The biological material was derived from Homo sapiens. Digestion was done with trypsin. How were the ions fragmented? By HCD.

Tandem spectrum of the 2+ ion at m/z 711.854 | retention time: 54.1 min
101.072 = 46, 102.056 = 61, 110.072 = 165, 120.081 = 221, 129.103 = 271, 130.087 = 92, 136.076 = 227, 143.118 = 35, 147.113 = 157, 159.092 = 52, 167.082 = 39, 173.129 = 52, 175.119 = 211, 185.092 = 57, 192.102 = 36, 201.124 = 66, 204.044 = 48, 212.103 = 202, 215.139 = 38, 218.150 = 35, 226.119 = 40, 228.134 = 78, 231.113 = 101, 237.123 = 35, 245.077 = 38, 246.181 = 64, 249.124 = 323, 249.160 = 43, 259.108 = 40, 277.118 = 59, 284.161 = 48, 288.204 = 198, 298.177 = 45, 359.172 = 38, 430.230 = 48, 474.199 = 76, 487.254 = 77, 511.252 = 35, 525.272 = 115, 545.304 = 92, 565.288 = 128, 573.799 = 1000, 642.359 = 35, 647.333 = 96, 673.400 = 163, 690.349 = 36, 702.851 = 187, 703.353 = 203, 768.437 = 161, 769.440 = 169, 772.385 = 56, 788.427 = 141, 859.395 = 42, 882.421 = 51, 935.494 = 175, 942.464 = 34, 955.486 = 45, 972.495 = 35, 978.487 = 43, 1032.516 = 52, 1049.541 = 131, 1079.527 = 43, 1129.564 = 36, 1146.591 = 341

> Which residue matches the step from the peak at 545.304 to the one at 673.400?
Gap of 128.096 observed, consistent with residue mass 128.095 for lysine (K).

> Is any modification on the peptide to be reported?
No modifications to list.

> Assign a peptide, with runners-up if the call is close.
EFPNFDKQELR - very strong

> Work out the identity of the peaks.
101.072 immonium Q | 102.056 a1 | 120.081 immonium F | 175.119 y1 | 212.103 internal PN | 249.124 a2 | 259.108 b2-18 | 277.118 b2 | 288.204 y2 | 359.172 internal FPN | 474.199 internal PNFD | 525.272 y8^2+ | 545.304 y4 | 565.288 y9-17^2+ | 573.799 y9^2+ | 647.333 y10^2+ | 673.400 y5 | 702.851 parent-18^2+ | 703.353 parent-18^2+ M+1 | 788.427 y6 | 935.494 y7 | 1032.516 y8-17 | 1049.541 y8 | 1129.564 y9-17 | 1146.591 y9

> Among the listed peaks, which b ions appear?
b2.

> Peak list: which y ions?
y1, y2, y4, y5, y6, y7, y8, y9 and y10.